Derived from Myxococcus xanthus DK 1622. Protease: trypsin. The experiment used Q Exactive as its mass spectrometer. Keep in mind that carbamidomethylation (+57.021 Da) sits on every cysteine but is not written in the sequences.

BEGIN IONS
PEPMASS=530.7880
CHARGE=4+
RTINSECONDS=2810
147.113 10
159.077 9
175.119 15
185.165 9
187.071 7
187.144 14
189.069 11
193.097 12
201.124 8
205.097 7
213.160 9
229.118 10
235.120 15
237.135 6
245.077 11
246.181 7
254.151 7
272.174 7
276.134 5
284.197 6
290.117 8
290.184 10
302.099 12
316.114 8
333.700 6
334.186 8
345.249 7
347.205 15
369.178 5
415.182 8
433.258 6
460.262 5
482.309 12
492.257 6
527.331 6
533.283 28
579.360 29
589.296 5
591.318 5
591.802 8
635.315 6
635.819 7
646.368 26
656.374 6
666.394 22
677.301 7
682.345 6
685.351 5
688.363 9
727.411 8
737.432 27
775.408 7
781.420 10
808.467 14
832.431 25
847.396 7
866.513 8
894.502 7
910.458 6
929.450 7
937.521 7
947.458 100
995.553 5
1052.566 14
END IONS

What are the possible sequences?
  MGTLVRPLEADEAASPHVVK (probable)

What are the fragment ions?
147.113 (y1), 189.069 (b2), 246.181 (y2), 290.117 (b3), 290.184 (y5++), 316.114 (internal EAD), 333.700 (y6++), 334.186 (internal PHV), 345.249 (y3), 433.258 (internal PHVV), 482.309 (y4), 579.360 (y5), 666.394 (y6), 737.432 (y7), 808.467 (y8)

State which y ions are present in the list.
y1, y2, y3, y4, y5, y6, y7 and y8.

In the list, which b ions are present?
b2 and b3.

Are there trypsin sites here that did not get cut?
There are none.

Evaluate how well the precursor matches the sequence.
We calculate m/z 530.7847, so the error is +6.3 ppm.